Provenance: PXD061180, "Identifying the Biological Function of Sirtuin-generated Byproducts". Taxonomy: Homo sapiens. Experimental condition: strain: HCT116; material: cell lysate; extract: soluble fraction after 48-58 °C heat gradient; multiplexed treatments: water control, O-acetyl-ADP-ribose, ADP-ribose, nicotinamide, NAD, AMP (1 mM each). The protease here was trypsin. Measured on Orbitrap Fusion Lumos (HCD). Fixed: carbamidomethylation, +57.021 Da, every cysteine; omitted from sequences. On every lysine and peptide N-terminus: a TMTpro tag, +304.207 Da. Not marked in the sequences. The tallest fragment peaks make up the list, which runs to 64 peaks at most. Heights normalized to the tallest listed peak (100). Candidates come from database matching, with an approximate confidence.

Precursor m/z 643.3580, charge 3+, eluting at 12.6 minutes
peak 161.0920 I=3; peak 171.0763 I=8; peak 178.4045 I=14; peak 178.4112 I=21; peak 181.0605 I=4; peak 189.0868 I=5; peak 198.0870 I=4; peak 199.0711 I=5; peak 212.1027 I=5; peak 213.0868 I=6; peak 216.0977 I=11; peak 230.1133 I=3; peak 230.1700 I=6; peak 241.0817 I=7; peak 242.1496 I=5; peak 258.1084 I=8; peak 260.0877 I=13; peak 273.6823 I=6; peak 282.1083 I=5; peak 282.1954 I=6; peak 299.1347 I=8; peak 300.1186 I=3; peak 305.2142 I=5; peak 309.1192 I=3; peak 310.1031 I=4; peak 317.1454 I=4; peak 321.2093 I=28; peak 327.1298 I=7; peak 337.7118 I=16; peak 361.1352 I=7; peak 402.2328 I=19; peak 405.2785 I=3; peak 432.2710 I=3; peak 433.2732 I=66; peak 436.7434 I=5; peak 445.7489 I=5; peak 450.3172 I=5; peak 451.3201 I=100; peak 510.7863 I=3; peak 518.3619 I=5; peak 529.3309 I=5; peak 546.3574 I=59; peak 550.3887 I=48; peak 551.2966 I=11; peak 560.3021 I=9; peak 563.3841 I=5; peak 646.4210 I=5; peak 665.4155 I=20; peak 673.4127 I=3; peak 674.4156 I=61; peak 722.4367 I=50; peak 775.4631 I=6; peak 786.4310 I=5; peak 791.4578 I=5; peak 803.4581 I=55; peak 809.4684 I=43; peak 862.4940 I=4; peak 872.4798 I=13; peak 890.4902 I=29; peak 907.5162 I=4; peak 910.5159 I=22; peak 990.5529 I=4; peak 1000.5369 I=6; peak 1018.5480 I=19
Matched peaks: 451.3201 = y1 +K, 550.3887 = y2 +V, 665.4155 = y3 +D, 722.4367 = y4 +G, 809.4684 = y5 +S, 910.5159 = y6 +T, 433.2732 = b1 +Q, 546.3574 = b2 +L, 674.4156 = b3 +Q, 803.4581 = b4 +E, 890.4902 = b5 +S, 1018.5480 = b6 +Q, 791.4578 = y5-H2O, 510.7863 = y7-H2O²⁺, 529.3309 = b2-NH3, 786.4310 = b4-NH3, 872.4798 = b5-H2O, 1000.5369 = b6-H2O, 405.2785 = a1, 518.3619 = a2, 646.4210 = a3, 775.4631 = a4, 862.4940 = a5, 990.5529 = a6, 161.0920 = int. TS-CO, 171.0763 = int. TS-H2O, 189.0868 = int. TS, 198.0870 = int. SQ-H2O, 212.1027 = int. QT-H2O, 216.0977 = int. SQ, 230.1133 = int. QT, 242.1496 = int. LQ, 258.1084 = int. QE, 260.0877 = int. SGD, 299.1347 = int. SQT-H2O, 317.1454 = int. SQT, 361.1352 = int. TSGD, 305.2142 = intact tag
Peptide call: QLQESQTSGDVK - 99%
Modified residues: only the fixed ones
Precursor error: +0.7 ppm
Bond coverage: 11 of 11
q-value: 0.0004
Measured neutral mass: 1927.052 Da
Order not shown by the fragments: none